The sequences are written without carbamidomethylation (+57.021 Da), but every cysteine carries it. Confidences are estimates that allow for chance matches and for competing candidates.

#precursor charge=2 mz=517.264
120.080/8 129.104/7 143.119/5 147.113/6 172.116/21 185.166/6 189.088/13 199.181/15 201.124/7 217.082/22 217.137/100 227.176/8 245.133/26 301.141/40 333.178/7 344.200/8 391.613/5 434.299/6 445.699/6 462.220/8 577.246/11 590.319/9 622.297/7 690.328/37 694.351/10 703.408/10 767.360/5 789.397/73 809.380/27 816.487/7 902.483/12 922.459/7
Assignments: 147.113 is y1 +K, 333.178 is y3 +AD, 462.220 is y4 +E, 577.246 is y5 +D, 690.328 is y6 +L, 789.397 is y7 +V, 902.483 is y8 +I, 245.133 is b2 +MI, 344.200 is b3 +V, 129.104 is y1-H2O, 217.137 is a2
Best hit: MIVLDEADK - 99%
PTMs: none
Elemental formula: C44H76N10O16S
Protein's organism: Homo sapiens
Specificity: one end was not made by the enzyme
Residues whose order the peaks leave open: A7-D8

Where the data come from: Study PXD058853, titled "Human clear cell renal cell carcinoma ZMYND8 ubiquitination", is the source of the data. The sample was prepared from Homo sapiens. Experimental condition: strain: HEK293T; material: cell lysate immunoprecipitate; genotype: overexpression of tagged ZMYND8, ubiquitin and SPOP. Peptides were generated by digestion with trypsin. Acquisition was done on LTQ Orbitrap Elite. Where isotope peaks gave a fragment's charge, it was converted to its singly charged m/z.